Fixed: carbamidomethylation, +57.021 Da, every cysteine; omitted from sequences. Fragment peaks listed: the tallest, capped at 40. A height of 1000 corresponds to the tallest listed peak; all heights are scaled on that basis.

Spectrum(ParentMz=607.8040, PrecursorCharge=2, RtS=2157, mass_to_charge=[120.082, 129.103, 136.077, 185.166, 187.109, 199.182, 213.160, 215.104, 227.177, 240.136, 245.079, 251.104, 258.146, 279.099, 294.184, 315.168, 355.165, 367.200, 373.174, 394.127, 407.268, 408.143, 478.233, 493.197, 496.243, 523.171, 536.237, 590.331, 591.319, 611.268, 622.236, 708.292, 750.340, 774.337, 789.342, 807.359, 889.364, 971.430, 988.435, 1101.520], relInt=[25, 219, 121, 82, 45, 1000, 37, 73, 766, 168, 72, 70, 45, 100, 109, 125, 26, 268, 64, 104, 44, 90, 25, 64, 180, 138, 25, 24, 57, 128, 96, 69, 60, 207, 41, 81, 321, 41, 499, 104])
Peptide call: ILVDYDEKGY
P(correct): 99%
PTMs: none; Formula: C56H83N11O19; Calculated monoisotopic mass: 1213.5867 Da; Taxon: Homo sapiens; Stretches of unproven order: K8-Y10
Peak assignments: 136.077 imm(Y), 185.166 int(LV-CO), 187.109 int(VD-CO), 199.182 a2, 213.160 int(LV), 215.104 int(VD), 227.177 b2, 240.136 int(EK-H2O), 245.079 int(DE), 251.104 int(DY-CO), 258.146 int(EK), 279.099 int(DY), 315.168 int(EKG), 355.165 int(DEK-H2O), 367.200 y3, 373.174 int(DEK), 394.127 int(DYD), 408.143 int(YDE), 478.233 y4-H2O, 493.197 int(VDYD), 496.243 y4, 523.171 int(DYDE), 536.237 int(YDEK), 611.268 y5, 774.337 y6, 889.364 y7, 988.435 y8, 1101.520 y9

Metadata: Organism(s): Homo sapiens. Fragmentation | HCD.